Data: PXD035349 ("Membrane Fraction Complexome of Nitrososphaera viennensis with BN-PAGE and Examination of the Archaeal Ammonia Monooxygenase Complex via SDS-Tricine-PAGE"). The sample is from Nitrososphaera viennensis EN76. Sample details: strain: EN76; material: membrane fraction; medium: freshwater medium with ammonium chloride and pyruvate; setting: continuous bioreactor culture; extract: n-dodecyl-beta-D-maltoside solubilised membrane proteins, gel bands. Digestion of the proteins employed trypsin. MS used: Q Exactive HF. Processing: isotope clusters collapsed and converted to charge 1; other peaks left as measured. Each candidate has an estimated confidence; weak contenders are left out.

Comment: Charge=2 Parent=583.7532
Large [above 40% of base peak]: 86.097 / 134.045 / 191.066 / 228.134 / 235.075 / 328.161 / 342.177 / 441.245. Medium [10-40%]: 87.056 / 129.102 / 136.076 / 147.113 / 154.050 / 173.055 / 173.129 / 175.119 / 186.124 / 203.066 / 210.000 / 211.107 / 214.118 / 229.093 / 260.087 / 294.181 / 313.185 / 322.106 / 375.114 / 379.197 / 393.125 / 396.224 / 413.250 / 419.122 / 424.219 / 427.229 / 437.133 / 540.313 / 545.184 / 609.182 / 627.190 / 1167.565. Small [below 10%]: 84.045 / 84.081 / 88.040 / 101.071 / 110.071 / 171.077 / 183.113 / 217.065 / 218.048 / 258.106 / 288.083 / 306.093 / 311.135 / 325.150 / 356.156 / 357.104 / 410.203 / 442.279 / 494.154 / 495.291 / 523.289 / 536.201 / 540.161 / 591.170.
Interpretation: INNVVSM[+15.9949]SDGD, probability 0.99
Chemical formula: C45H75N13O21S
Precursor error: -0.2 ppm
Intensity explained: 75%
Species: Nitrososphaera viennensis
Observed mass: 1165.492 Da
Cleavage: one end was not made by the enzyme
Order taken from the database: I1-N2
Fragment matches: imm. L/I = 86.097; b3 = 342.177; b2 = 228.134; int(SM[+15.9949]) = 235.075; b4 = 441.245; y2 = 191.066; int(NNV) = 328.161; y1 = 134.045; a4 = 413.250; int(NN) = 229.093; int(SM[+15.9949]SD) = 437.133; int(NNVV) = 427.229; y6 = 627.190; y4-H2O = 375.114; y6-H2O = 609.182; y4 = 393.125; int(SM[+15.9949]S) = 322.106; int(NV) = 214.118; y2-H2O = 173.055; int(SD) = 203.066; int(NV-CO) = 186.124; int(NVV) = 313.185; b5 = 540.313; imm. N = 87.056; int(SDG) = 260.087; b2-NH3 = 211.107; b4-NH3 = 424.219; b5-NH3 = 523.289; y3-H2O = 288.083; y5 = 540.161; int(SM[+15.9949]-H2O) = 217.065; b3-NH3 = 325.150; imm. D = 88.040; y3 = 306.093